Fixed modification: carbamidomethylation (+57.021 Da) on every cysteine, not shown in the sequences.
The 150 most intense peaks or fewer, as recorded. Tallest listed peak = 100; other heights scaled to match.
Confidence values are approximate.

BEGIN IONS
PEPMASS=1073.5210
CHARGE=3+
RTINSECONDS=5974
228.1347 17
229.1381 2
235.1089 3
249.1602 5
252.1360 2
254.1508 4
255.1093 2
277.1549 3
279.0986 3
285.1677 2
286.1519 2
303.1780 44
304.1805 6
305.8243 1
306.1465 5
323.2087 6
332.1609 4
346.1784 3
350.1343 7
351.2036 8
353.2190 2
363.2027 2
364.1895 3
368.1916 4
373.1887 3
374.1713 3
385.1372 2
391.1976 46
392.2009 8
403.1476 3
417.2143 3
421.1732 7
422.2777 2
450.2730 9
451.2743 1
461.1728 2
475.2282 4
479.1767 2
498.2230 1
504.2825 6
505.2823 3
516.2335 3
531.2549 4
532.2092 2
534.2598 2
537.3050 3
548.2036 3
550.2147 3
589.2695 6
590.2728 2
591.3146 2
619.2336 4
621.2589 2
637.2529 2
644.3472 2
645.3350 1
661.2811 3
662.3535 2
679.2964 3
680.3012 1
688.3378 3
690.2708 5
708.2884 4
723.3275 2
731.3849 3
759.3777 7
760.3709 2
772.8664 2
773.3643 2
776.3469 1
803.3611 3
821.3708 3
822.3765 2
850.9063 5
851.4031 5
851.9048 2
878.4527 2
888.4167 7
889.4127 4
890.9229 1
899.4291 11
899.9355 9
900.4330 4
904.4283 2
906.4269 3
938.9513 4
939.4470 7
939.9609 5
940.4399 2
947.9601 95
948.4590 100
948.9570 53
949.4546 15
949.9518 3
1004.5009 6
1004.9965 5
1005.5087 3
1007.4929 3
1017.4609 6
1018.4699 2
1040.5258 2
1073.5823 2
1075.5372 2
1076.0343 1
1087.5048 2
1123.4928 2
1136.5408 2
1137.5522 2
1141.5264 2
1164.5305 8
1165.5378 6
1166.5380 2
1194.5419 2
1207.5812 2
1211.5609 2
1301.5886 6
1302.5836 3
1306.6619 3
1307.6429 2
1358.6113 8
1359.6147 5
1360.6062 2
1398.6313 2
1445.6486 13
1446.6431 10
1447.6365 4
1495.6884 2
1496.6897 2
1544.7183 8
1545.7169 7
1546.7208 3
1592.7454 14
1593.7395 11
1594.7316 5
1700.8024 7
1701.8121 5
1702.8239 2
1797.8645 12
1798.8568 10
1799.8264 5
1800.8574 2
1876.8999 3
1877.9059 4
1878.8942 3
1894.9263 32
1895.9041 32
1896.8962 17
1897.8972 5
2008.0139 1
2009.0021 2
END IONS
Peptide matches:
1. NLYLSAEDYAALPPGVVSGHFEEAVNGDQR, probability 99%
Modified residues: none
Calculated monoisotopic mass: 3217.5316 Da
Error: +3.0 ppm
Explained intensity: 78%
Cleavages seen: 23 of 29
Measured neutral mass: 3217.541 Da
Assignments: [(948.4590, "y18^2+ iso1"), (947.9601, "y18^2+"), (948.9570, "y18^2+ iso2"), (391.1976, "b3"), (303.1780, "y2"), (1894.9263, "y18"), (228.1347, "b2"), (949.4546, "y18^2+ iso3"), (1445.6486, "y13"), (1797.8645, "y17"), (899.4291, "y17^2+"), (1798.8568, "y17 iso1"), (1446.6431, "y13 iso1"), (899.9355, "y17^2+ iso1"), (450.2730, "internal-PPGVV"), (392.2009, "b3 iso1"), (1358.6113, "y12"), (1544.7183, "y14"), (1164.5305, "y10"), (351.2036, "internal-PPGV"), (421.1732, "internal-DYAA"), (1545.7169, "y14 iso1"), (888.4167, "y8"), (759.3777, "y7"), (939.4470, "y18-NH3^2+"), (1700.8024, "y16"), (350.1343, "internal-DYA"), (589.2695, "y5"), (504.2825, "b4"), (304.1805, "y2 iso1"), (1017.4609, "y9"), (1301.5886, "y11"), (1004.5009, "y19^2+"), (1165.5378, "y10 iso1"), (1004.9965, "y19^2+ iso1"), (1701.8121, "y16 iso1"), (306.1465, "internal-YAA"), (1359.6147, "y12 iso1"), (249.1602, "internal-LY-CO"), (850.9063, "y16^2+"), (851.4031, "y16^2+ iso1"), (900.4330, "y17^2+ iso2"), (254.1508, "internal-PGV"), (475.2282, "y4"), (1877.9059, "y18-H2O iso1"), (938.9513, "y18-H2O^2+"), (1447.6365, "y13 iso2"), (889.4127, "y8 iso1"), (688.3378, "y6"), (277.1549, "internal-LY"), (1546.7208, "y14 iso2"), (373.1887, "b3-H2O"), (1302.5836, "y11 iso1"), (374.1713, "b3-NH3"), (235.1089, "internal-YA"), (403.1476, "internal-SAED"), (346.1784, "internal-YLS-H2O"), (1878.8942, "y18-H2O iso2"), (1876.8999, "y18-H2O"), (537.3050, "internal-PPGVVS"), (364.1895, "internal-YLS"), (906.4269, "b8"), (279.0986, "internal-DY"), (505.2823, "b4 iso1"), (286.1519, "y2-NH3"), (353.2190, "internal-AALP"), (590.2728, "y5 iso1"), (1018.4699, "y9 iso1"), (591.3146, "b5"), (1194.5419, "b11-NH3"), (252.1360, "internal-PPG"), (363.2027, "a3"), (2009.0021, "y19 iso1"), (1123.4928, "b10-NH3"), (773.3643, "y14^2+ iso1"), (229.1381, "b2 iso1"), (1211.5609, "b11"), (772.8664, "y14^2+"), (1702.8239, "y16 iso2"), (662.3535, "b6"), (1166.5380, "y10 iso2"), (723.3275, "y13^2+"), (1075.5372, "y21^2+"), (644.3472, "b6-H2O"), (479.1767, "internal-AEDY"), (285.1677, "y2-H2O"), (851.9048, "y16^2+ iso2"), (2008.0139, "y19"), (1076.0343, "y21^2+ iso1"), (451.2743, "internal-PPGVV iso1"), (890.9229, "y17-NH3^2+")]

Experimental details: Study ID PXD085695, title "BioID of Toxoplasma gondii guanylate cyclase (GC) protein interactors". The sample material stems from Toxoplasma gondii RH. The study looks for proteins that interact with the Toxoplasma gondii guanylate cyclase (GC) complex using BioID proximity labeling. Tachyzoites expressing endogenously tagged GC-BirA-3HA and parental untagged tachyzoites were labeled with biotin, and biotinylated proteins were captured on streptavidin beads and identified by LC-MS/MS, with two biological replicates per line. The sample: strain: RH; material: tachyzoites (purified from human foreskin fibroblasts); treatment: biotin 160 µM; time: 18 h; medium: D10 medium on human foreskin fibroblasts; extract: streptavidin pull-down of biotinylated proteins, on-bead trypsin digest. Protein cleavage by trypsin. MS/MS acquired on Q Exactive.